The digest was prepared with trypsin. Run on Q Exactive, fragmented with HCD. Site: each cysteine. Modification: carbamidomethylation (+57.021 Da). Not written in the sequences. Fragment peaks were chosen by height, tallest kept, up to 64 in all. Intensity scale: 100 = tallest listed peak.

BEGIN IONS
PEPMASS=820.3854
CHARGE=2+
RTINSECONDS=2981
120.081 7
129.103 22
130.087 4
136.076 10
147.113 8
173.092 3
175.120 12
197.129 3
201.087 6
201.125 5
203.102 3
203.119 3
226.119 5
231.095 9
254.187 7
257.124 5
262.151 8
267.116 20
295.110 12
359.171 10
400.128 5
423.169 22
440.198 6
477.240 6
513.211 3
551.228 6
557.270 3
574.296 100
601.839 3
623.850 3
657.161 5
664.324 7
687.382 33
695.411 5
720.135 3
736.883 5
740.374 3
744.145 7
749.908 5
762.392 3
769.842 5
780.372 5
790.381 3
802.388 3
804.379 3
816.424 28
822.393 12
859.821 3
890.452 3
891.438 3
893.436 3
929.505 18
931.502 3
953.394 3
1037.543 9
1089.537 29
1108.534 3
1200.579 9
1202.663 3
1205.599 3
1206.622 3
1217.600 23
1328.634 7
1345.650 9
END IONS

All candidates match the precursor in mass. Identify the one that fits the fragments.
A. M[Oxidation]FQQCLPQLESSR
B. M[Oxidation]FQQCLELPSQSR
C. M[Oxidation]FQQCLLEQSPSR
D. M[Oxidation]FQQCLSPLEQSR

Final answer: B, M[Oxidation]FQQCLELPSQSR. Matched b and y ions stand at 10 for A, 14 for B, 11 for C and 10 for D.

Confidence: very high
Peak identities: immonium F (120.081) | y1 (175.120) | int. QQ (257.124) | y2 (262.151) | a2 (267.116) | b2 (295.110) | b3-CH4SO (359.171) | b3 (423.169) | y4 (477.240) | b4 (551.228) | y5-NH3 (557.270) | y5 (574.296) | y11-H2O^2+ (664.324) | y6 (687.382) | y7 (816.424) | y8 (929.505) | b7 (953.394) | y9 (1089.537) | y10-NH3 (1200.579) | y10 (1217.600) | y11-NH3 (1328.634) | y11 (1345.650)